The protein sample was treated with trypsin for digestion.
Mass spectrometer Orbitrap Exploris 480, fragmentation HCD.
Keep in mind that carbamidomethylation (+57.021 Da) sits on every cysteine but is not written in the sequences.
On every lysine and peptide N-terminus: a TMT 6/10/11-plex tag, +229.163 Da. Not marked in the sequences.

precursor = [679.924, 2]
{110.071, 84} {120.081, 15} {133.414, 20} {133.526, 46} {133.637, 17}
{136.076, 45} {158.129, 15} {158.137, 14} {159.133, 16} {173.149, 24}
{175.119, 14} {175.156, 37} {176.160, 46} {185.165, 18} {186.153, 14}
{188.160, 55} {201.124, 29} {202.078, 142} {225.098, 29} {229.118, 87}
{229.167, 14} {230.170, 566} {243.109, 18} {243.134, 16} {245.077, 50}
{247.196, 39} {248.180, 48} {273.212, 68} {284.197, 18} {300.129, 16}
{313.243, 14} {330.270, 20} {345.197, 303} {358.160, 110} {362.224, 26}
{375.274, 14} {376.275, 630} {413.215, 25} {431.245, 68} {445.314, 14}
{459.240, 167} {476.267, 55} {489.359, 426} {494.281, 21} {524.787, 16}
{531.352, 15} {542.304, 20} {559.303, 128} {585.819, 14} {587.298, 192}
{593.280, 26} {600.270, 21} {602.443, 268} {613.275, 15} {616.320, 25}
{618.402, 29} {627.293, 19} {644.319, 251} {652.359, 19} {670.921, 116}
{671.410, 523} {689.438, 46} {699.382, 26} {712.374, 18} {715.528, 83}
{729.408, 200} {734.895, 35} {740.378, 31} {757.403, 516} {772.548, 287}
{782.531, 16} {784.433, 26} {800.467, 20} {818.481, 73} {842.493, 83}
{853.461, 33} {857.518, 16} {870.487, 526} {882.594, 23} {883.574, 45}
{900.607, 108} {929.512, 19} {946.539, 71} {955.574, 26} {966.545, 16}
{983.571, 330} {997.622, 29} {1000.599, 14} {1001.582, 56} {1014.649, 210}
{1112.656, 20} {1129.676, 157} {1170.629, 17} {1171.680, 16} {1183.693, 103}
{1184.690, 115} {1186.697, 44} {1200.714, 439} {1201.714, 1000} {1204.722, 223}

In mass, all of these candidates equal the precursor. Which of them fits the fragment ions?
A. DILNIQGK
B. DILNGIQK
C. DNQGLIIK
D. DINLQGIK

C, DNQGLIIK. Compare the matched b and y ions: 4 for A, 4 for B, 14 for C and 6 for D.

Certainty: confident, 99%
Marked peaks:
| m/z | ion |
|---|---|
| 376.275 | y(1) |
| 489.359 | y(2) |
| 602.443 | y(3) |
| 715.528 | y(4) |
| 772.548 | y(5) |
| 900.607 | y(6) |
| 1014.649 | y(7) |
| 345.197 | b(1) |
| 459.240 | b(2) |
| 587.298 | b(3) |
| 644.319 | b(4) |
| 757.403 | b(5) |
| 870.487 | b(6) |
| 983.571 | b(7) |
| 883.574 | y(6)-NH3 |
| 997.622 | y(7)-NH3 |
| 627.293 | b(4)-NH3 |
| 740.378 | b(5)-NH3 |
| 853.461 | b(6)-NH3 |
| 966.545 | b(7)-NH3 |
| 431.245 | a(2) |
| 559.303 | a(3) |
| 616.320 | a(4) |
| 729.408 | a(5) |
| 842.493 | a(6) |
| 955.574 | a(7) |
| 670.921 | precursor-H2O++ |
| 671.410 | precursor-NH3++ |
| 243.109 | internal NQ |
| 284.197 | internal GLI |
| 300.129 | internal NQG |
| 413.215 | internal NQGL |
| 230.170 | whole tag |